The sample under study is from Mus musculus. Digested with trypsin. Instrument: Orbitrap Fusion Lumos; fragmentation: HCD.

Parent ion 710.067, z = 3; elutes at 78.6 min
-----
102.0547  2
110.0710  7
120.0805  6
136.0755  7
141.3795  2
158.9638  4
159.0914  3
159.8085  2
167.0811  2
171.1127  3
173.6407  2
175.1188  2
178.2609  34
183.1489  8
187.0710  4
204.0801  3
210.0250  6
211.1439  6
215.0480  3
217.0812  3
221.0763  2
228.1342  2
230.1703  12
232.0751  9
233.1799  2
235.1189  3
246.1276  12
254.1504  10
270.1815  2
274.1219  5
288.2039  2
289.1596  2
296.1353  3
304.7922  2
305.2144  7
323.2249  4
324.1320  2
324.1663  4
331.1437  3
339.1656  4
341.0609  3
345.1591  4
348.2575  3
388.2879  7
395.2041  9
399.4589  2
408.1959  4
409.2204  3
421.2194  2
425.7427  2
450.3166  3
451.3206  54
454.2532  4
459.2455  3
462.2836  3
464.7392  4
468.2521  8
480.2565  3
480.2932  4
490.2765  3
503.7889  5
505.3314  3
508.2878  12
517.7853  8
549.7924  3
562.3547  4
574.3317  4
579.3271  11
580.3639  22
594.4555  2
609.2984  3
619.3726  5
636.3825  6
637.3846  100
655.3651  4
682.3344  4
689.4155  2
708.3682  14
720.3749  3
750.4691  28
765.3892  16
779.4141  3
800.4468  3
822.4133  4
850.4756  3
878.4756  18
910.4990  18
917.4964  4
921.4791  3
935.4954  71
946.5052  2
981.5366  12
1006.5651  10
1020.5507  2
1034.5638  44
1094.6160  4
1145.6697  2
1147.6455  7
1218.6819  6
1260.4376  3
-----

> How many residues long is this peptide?
Peptide length = 18 residues.

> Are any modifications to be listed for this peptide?
Yep: carbamidomethylation on C14 and a TMTpro tag on K18.

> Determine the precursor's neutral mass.
Neutral mass: 2127.179 Da; formula: (m/z − 1.00728) × 3.

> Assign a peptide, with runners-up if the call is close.
VSHALAEGLGVIAC(cam)IGEK(tmtpro)
Confidence: high

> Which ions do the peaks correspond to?
  451.32 y1 +K(tmtpro)
  580.36 y2 +E
  637.38 y3 +G
  750.47 y4 +I
  910.50 y5 +C(cam)
  981.54 y6 +A
  1094.62 y7 +I
  324.17 b3 +VSH
  395.20 b4 +A
  508.29 b5 +L
  579.33 b6 +A
  708.37 b7 +E
  765.39 b8 +G
  878.48 b9 +L
  935.50 b10 +G
  468.25 b10++
  1034.56 b11 +V
  517.79 b11++
  1147.65 b12 +I
  574.33 b12++
  1218.68 b13 +A
  562.35 y2-H2O
  619.37 y3-H2O
  490.28 b5-H2O
  459.25 b10-H2O++
  480.29 a5
  850.48 a9
  1006.57 a11
  171.11 int(GL)
  187.07 int(EG)
  204.08 int(AC(cam)-CO)
  228.13 int(GLG)
  232.08 int(AC(cam))
  246.13 int(C(cam)I-CO)
  270.18 int(LGV)
  274.12 int(C(cam)I)
  296.14 int(SHA)
  331.14 int(C(cam)IG)
  345.16 int(IAC(cam))
  409.22 int(SHAL)
  102.05 immonium E
  110.07 immonium H
  305.21 tag ion

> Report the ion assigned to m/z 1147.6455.
m/z 1147.6455 is b12: the first 12 residues (VSHALAEGLGVI), charge 1+.

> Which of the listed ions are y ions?
y1, y2, y3, y4, y5, y6 and y7.

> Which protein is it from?
Triosephosphate isomerase (Tpi1, P17751), residues 114 to 131.

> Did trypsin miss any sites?
No missed cleavages.